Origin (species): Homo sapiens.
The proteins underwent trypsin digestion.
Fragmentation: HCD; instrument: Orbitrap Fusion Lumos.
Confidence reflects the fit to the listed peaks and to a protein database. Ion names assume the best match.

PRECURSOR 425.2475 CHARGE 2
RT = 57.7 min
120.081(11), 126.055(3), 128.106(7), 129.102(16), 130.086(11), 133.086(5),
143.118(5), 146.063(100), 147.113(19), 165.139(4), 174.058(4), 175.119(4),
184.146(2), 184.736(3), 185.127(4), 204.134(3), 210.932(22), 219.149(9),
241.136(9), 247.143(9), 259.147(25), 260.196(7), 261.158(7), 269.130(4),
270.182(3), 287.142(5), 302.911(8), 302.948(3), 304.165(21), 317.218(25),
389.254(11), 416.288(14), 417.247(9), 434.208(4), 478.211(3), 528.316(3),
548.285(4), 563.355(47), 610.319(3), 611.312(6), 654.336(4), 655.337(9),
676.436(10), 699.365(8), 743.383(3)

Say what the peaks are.
y1 147.113
y2 260.196
y3 317.218
y4 416.288
y5 563.355
y6 676.436
b1 174.058
b2 287.142
b3 434.208
y1-H2O 129.102
y1-NH3 130.086
b2-H2O 269.130
a1 146.063
a2 259.147
int(FV-CO) 219.149
int(FV) 247.143
int(IF) 261.158
int(VGI) 270.182
int(FVG) 304.165
int(IFVG) 417.247
immonium F 120.081

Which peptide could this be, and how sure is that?
[+42.0106]-MIFVGIK [highly likely]

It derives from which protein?
Cytochrome c (CYCS, P99999), residues 81 to 87.

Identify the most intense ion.
What appears at m/z 146.063 is a1, namely the first residue (M), charge 1+, minus CO.